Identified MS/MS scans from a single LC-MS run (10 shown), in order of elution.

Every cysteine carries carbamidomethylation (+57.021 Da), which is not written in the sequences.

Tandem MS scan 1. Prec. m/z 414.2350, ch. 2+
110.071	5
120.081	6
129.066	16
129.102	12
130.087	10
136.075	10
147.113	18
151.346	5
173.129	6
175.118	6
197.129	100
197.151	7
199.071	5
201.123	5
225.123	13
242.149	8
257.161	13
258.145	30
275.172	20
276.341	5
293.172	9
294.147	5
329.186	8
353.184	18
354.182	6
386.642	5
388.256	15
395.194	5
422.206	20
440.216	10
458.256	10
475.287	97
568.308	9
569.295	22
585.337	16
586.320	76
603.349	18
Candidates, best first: {"[Gln->pyro-Glu]-QIQSLQK": "almost certain, 99%"}
Monoisotopic mass: 826.4549 Da
Mass error: +0.7 ppm
Protein: cAMP-dependent protein kinase type I-alpha regulatory subunit (Prkar1a, P09456)
Stretches of unproven order: Q1-I2
Explained peaks:
110.071	5 ?
120.081	6 ?
129.066	16 ?
129.102	12 y1-H2O
130.087	10 y1-NH3
136.075	10 ?
147.113	18 y1
151.346	5 ?
173.129	6 SL-CO internal
175.118	6 ?
197.129	100 a2
197.151	7 ?
199.071	5 ?
201.123	5 SL internal
225.123	13 b2
242.149	8 IQ internal
257.161	13 y2-H2O
258.145	30 y2-NH3
275.172	20 y2
276.341	5 ?
293.172	9 y5-H2O²⁺
294.147	5 ?
329.186	8 ?
353.184	18 b3
354.182	6 ?
386.642	5 ?
388.256	15 y3
395.194	5 ?
422.206	20 b4-H2O
440.216	10 b4
458.256	10 y4-NH3
475.287	97 y4
568.308	9 ?
569.295	22 ?
585.337	16 y5-H2O
586.320	76 y5-NH3
603.349	18 y5

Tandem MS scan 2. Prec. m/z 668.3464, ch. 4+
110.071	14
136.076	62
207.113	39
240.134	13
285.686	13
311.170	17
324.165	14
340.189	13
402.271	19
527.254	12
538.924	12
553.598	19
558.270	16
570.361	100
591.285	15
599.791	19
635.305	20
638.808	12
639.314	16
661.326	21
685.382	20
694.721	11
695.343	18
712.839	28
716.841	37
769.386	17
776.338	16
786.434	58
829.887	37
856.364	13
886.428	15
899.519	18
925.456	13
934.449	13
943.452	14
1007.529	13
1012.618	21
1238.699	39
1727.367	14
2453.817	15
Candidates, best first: {"YASVHVHTNASHQPELLTDPAAALK": "highly likely, 90%"}
Monoisotopic mass: 2669.3562 Da
Mass error: +0.1 ppm
Protein: Protein phosphatase 1F (Ppm1f, Q9WVR7)
Stretches of unproven order: Y1-H5, H7-Q13, P14-E15, P20-A21, A22-K25
Explained peaks:
110.071	14 immonium H
136.076	62 immonium Y
207.113	39 a2
240.134	13 PAA internal
285.686	13 y6²⁺
311.170	17 PAAA internal
324.165	14 SVH internal
340.189	13 PEL internal
402.271	19 y4
527.254	12 ?
538.924	12 ?
553.598	19 b15³⁺
558.270	16 b5
570.361	100 y6
591.285	15 b16³⁺
599.791	19 ?
635.305	20 ?
638.808	12 ?
639.314	16 b6-H2O
661.326	21 ?
685.382	20 y7
694.721	11 ?
695.343	18 ?
712.839	28 ?
716.841	37 b13²⁺
769.386	17 ?
776.338	16 ?
786.434	58 y8
829.887	37 b15²⁺
856.364	13 ?
886.428	15 b16²⁺
899.519	18 y9
925.456	13 ?
934.449	13 b17-NH3²⁺
943.452	14 ?
1007.529	13 y19²⁺
1012.618	21 y10
1238.699	39 y12
1727.367	14 ?
2453.817	15 ?

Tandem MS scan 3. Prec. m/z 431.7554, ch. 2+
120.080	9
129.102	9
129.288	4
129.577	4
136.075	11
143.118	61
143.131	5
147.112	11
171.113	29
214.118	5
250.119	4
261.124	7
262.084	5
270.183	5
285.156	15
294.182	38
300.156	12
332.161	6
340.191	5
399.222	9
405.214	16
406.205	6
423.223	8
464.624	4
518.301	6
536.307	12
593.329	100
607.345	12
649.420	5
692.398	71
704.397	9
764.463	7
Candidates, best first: {"GLVGIEFK": "almost certain, 99%"}
Monoisotopic mass: 861.4960 Da
Mass error: +0.3 ppm
Protein: Desmoplakin (Dsp, F1LMV6)
Stretches of unproven order: G1-L2
Explained peaks:
120.080	9 immonium F
129.102	9 y1-H2O
129.288	4 ?
129.577	4 ?
136.075	11 ?
143.118	61 a2
143.131	5 ?
147.112	11 y1
171.113	29 b2
214.118	5 ?
250.119	4 ?
261.124	7 ?
262.084	5 ?
270.183	5 b3
285.156	15 ?
294.182	38 y2
300.156	12 GIE internal
332.161	6 ?
340.191	5 ?
399.222	9 VGIE internal
405.214	16 y3-H2O
406.205	6 ?
423.223	8 y3
464.624	4 ?
518.301	6 y4-H2O
536.307	12 y4
593.329	100 y5
607.345	12 ?
649.420	5 ?
692.398	71 y6
704.397	9 ?
764.463	7 ?

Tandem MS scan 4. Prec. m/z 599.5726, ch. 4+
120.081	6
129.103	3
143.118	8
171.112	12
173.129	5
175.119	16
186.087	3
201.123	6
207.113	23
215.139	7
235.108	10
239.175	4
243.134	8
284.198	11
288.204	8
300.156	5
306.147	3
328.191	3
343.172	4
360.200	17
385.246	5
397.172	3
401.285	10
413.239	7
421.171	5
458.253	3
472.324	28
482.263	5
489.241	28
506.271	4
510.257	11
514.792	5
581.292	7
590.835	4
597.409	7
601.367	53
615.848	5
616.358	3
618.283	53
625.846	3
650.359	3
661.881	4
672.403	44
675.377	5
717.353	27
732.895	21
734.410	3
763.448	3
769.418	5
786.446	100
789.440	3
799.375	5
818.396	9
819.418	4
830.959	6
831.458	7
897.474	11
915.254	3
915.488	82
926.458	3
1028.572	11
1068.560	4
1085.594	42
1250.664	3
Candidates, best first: {"SFADLQHKPLLVDLTVEEGQR": "almost certain, 99%"}
Monoisotopic mass: 2394.2543 Da
Mass error: +2.9 ppm
Protein: non-specific serine/threonine protein kinase (Tnik, A0A0G2K490)
Stretches of unproven order: S1-F2, L5-H7, K8-L11, G19-Q20
Explained peaks:
120.081	6 immonium F
129.103	3 ?
143.118	8 ?
171.112	12 ?
173.129	5 ?
175.119	16 y1
186.087	3 ?
201.123	6 ?
207.113	23 a2
215.139	7 ?
235.108	10 b2
239.175	4 ?
243.134	8 ?
284.198	11 ?
288.204	8 ?
300.156	5 ADL internal
306.147	3 b3
328.191	3 ?
343.172	4 y3-NH3
360.200	17 y3
385.246	5 ?
397.172	3 ?
401.285	10 ?
413.239	7 ?
421.171	5 b4
458.253	3 ?
472.324	28 ?
482.263	5 ?
489.241	28 y4
506.271	4 ?
510.257	11 ?
514.792	5 ?
581.292	7 ?
590.835	4 ?
597.409	7 ?
601.367	53 ?
615.848	5 ?
616.358	3 ?
618.283	53 y5
625.846	3 b11²⁺
650.359	3 ?
661.881	4 ?
672.403	44 ?
675.377	5 b12²⁺
717.353	27 y6
732.895	21 b13²⁺
734.410	3 ?
763.448	3 ?
769.418	5 ?
786.446	100 ?
789.440	3 b14²⁺
799.375	5 b7
818.396	9 y7
819.418	4 ?
830.959	6 b15-H2O²⁺
831.458	7 b15-NH3²⁺
897.474	11 ?
915.254	3 ?
915.488	82 ?
926.458	3 ?
1028.572	11 ?
1068.560	4 ?
1085.594	42 ?
1250.664	3 ?

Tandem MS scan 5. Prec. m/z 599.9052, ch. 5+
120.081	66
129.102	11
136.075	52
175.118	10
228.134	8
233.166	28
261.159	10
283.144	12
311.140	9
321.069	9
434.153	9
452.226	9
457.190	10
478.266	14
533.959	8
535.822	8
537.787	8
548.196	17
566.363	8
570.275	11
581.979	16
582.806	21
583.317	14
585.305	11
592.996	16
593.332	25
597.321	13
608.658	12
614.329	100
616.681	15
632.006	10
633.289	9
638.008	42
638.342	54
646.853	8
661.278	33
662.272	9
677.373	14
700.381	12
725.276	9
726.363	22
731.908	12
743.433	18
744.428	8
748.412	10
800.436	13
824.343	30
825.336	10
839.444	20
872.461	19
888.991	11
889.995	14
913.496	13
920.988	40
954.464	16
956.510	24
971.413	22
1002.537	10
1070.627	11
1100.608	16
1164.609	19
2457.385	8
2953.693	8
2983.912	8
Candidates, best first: {"VQCCLYFIAPSGHGLKPLDIEFM[Oxidation]KR": "almost certain, 99%"}
Monoisotopic mass: 2994.4918 Da
Mass error: -0.7 ppm
Stretches of unproven order: V1-Q2, S11-G12, G14-L15, P17-L18, F22-K24
Explained peaks:
120.081	66 immonium F
129.102	11 ?
136.075	52 immonium Y
175.118	10 y1
228.134	8 b2
233.166	28 FI-CO internal
261.159	10 FI internal
283.144	12 YF-CO internal
311.140	9 YF internal
321.069	9 CC internal
434.153	9 CCL internal
452.226	9 ?
457.190	10 ?
478.266	14 ?
533.959	8 y13³⁺
535.822	8 ?
537.787	8 ?
548.196	17 b4
566.363	8 ?
570.275	11 ?
581.979	16 y15³⁺
582.806	21 y9²⁺
583.317	14 ?
585.305	11 ?
592.996	16 ?
593.332	25 ?
597.321	13 y4
608.658	12 ?
614.329	100 y16³⁺
616.681	15 ?
632.006	10 ?
633.289	9 ?
638.008	42 y17³⁺
638.342	54 y10-NH3²⁺
646.853	8 y10²⁺
661.278	33 b5
662.272	9 ?
677.373	14 ?
700.381	12 ?
725.276	9 ?
726.363	22 y5
731.908	12 y12²⁺
743.433	18 ?
744.428	8 ?
748.412	10 ?
800.436	13 y13²⁺
824.343	30 b6
825.336	10 ?
839.444	20 y6
872.461	19 y15²⁺
888.991	11 y16-CH4SO²⁺
889.995	14 ?
913.496	13 ?
920.988	40 y16²⁺
954.464	16 y7
956.510	24 y17²⁺
971.413	22 b7
1002.537	10 ?
1070.627	11 ?
1100.608	16 y9-CH4SO
1164.609	19 y9
2457.385	8 ?
2953.693	8 ?
2983.912	8 ?

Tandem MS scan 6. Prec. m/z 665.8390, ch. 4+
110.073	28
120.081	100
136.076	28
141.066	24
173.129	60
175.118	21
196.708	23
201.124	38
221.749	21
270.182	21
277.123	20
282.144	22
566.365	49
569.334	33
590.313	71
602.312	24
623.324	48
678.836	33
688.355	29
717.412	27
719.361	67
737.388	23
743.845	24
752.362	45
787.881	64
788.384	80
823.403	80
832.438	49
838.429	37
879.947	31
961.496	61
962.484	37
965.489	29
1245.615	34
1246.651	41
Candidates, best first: {"ADFPTTVGLLAAEEGGGLELEGEKEK": "highly likely, 90%"}
Monoisotopic mass: 2659.3229 Da
Mass error: +1.5 ppm
Protein: Actin-like protein 6B (Actl6b, P86173)
Stretches of unproven order: A1-L9, G15-L18, G22-K26
Explained peaks:
110.073	28 ?
120.081	100 immonium F
136.076	28 ?
141.066	24 ?
173.129	60 TV-CO internal
175.118	21 ?
196.708	23 ?
201.124	38 TV internal
221.749	21 ?
270.182	21 VGL internal
277.123	20 ?
282.144	22 ?
566.365	49 ?
569.334	33 PTTVGL internal
590.313	71 y5
602.312	24 ?
623.324	48 y12²⁺
678.836	33 y13-H2O²⁺
688.355	29 ?
717.412	27 ?
719.361	67 y6
737.388	23 ?
743.845	24 y14-NH3²⁺
752.362	45 y14²⁺
787.881	64 y15²⁺
788.384	80 y15²⁺ 13C
823.403	80 y16²⁺
832.438	49 y7
838.429	37 ?
879.947	31 y17²⁺
961.496	61 y8
962.484	37 ?
965.489	29 ?
1245.615	34 y12
1246.651	41 ?

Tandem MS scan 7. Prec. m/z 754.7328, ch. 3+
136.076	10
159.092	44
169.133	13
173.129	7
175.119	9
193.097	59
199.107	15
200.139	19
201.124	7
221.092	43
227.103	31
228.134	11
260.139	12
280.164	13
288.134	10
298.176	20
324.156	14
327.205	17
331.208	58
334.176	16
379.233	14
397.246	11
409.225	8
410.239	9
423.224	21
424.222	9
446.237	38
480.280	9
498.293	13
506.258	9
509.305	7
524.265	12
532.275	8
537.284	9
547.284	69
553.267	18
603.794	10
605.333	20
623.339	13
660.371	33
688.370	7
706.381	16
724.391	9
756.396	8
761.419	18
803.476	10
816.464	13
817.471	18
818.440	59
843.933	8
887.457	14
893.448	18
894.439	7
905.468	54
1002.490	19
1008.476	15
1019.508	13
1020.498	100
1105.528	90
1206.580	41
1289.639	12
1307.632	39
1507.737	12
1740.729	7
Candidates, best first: {"NLVTVLYPSGIPDDQLQAYR": "highly likely, 90%"}
Monoisotopic mass: 2261.1692 Da
Mass error: +3.3 ppm
Protein: Ufm1-specific protease 2 (Ufsp2, Q5XIB4)
Stretches of unproven order: N1-L2, T4-Y7, P8-I11, D14-L16, A18-Y19
Explained peaks:
136.076	10 immonium Y
159.092	44 ?
169.133	13 ?
173.129	7 ?
175.119	9 y1
193.097	59 ?
199.107	15 ?
200.139	19 a2
201.124	7 ?
221.092	43 ?
227.103	31 ?
228.134	11 b2
260.139	12 ?
280.164	13 ?
288.134	10 ?
298.176	20 ?
324.156	14 ?
327.205	17 b3
331.208	58 ?
334.176	16 ?
379.233	14 ?
397.246	11 ?
409.225	8 y3
410.239	9 b4-H2O
423.224	21 ?
424.222	9 ?
446.237	38 ?
480.280	9 ?
498.293	13 ?
506.258	9 ?
509.305	7 b5-H2O
524.265	12 ?
532.275	8 ?
537.284	9 y4
547.284	69 ?
553.267	18 y9²⁺
603.794	10 ?
605.333	20 ?
623.339	13 ?
660.371	33 ?
688.370	7 ?
706.381	16 ?
724.391	9 ?
756.396	8 ?
761.419	18 ?
803.476	10 b7
816.464	13 ?
817.471	18 ?
818.440	59 ?
843.933	8 ?
887.457	14 ?
893.448	18 y7
894.439	7 ?
905.468	54 ?
1002.490	19 ?
1008.476	15 y8
1019.508	13 ?
1020.498	100 ?
1105.528	90 y9
1206.580	41 ?
1289.639	12 ?
1307.632	39 ?
1507.737	12 ?
1740.729	7 ?

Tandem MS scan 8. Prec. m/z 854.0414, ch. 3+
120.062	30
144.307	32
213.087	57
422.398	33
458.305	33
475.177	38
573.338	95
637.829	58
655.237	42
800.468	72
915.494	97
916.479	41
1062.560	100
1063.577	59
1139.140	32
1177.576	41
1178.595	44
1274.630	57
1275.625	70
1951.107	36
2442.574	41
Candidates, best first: {"DGGFDYSTVDDNPDFDNLDIVAR": "highly likely, 90%"}
Monoisotopic mass: 2559.1038 Da
Mass error: -0.5 ppm
Protein: Coiled-coil domain containing 97 (Ccdc97, D4A4L2)
Stretches of unproven order: D1-Y6, S7-N12, N17-L18, I20-R23
Explained peaks:
120.062	30 ?
144.307	32 ?
213.087	57 PD internal
422.398	33 ?
458.305	33 y4
475.177	38 ?
573.338	95 y5
637.829	58 y11²⁺
655.237	42 b6
800.468	72 y7
915.494	97 y8
916.479	41 ?
1062.560	100 y9
1063.577	59 ?
1139.140	32 ?
1177.576	41 y10
1178.595	44 ?
1274.630	57 y11
1275.625	70 y11 13C
1951.107	36 ?
2442.574	41 ?

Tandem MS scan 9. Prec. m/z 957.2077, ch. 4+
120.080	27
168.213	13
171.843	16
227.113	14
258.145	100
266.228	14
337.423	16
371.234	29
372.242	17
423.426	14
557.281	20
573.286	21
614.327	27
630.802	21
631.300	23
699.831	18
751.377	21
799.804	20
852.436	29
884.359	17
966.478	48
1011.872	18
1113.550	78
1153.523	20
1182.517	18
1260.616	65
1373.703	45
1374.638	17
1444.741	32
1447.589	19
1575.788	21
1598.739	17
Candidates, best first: {"SGLLSDLSAFCQDHSYDALVAMAIFFNTHNEPVR": "highly likely, 90%"}
Monoisotopic mass: 3824.7927 Da
Mass error: +2.4 ppm
Protein: Exopolyphosphatase PRUNE1 (Prune1, Q6AYG3)
Stretches of unproven order: S1-L3, S5-D6, L7-A21, N30-R34
Explained peaks:
120.080	27 immonium F
168.213	13 ?
171.843	16 ?
227.113	14 ?
258.145	100 b3
266.228	14 ?
337.423	16 ?
371.234	29 b4
372.242	17 ?
423.426	14 ?
557.281	20 y9²⁺
573.286	21 b6
614.327	27 y5
630.802	21 y10²⁺
631.300	23 y10²⁺ 13C
699.831	18 ?
751.377	21 y6
799.804	20 ?
852.436	29 y7
884.359	17 ?
966.478	48 y8
1011.872	18 ?
1113.550	78 y9
1153.523	20 ?
1182.517	18 ?
1260.616	65 y10
1373.703	45 y11
1374.638	17 ?
1444.741	32 y12
1447.589	19 ?
1575.788	21 y13
1598.739	17 ?

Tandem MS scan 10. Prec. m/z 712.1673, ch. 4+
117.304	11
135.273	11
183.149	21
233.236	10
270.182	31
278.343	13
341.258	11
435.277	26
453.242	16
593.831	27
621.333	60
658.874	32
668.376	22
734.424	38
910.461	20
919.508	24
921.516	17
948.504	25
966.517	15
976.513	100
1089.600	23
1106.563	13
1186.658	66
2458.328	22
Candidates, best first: {"VGLVSALPHLVM[Oxidation]TIIVPIGGQIADFLR": "highly likely, 90%"}
Monoisotopic mass: 2844.6299 Da
Mass error: +3.6 ppm
Protein: Vesicular glutamate transporter 1 (Slc17a7, Q62634)
Stretches of unproven order: V1-L3, V4-V16, G20-Q21, A23-D24, F25-R27
Explained peaks:
117.304	11 ?
135.273	11 ?
183.149	21 ?
233.236	10 ?
270.182	31 b3
278.343	13 ?
341.258	11 ?
435.277	26 y3
453.242	16 ?
593.831	27 y11²⁺
621.333	60 y5
658.874	32 b13-H2O²⁺
668.376	22 ?
734.424	38 y6
910.461	20 ?
919.508	24 y8
921.516	17 y17-NH3²⁺
948.504	25 ?
966.517	15 ?
976.513	100 y9
1089.600	23 y10
1106.563	13 ?
1186.658	66 y11
2458.328	22 ?

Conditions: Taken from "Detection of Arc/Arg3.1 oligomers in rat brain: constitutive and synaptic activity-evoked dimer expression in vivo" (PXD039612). Sample: Rattus norvegicus. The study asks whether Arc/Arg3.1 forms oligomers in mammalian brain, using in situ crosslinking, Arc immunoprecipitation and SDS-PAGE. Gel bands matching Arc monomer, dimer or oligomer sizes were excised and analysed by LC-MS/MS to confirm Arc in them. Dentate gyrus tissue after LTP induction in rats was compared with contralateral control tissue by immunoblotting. The protease used was trypsin. Instrument: Orbitrap Exploris 480 (fragmentation by HCD).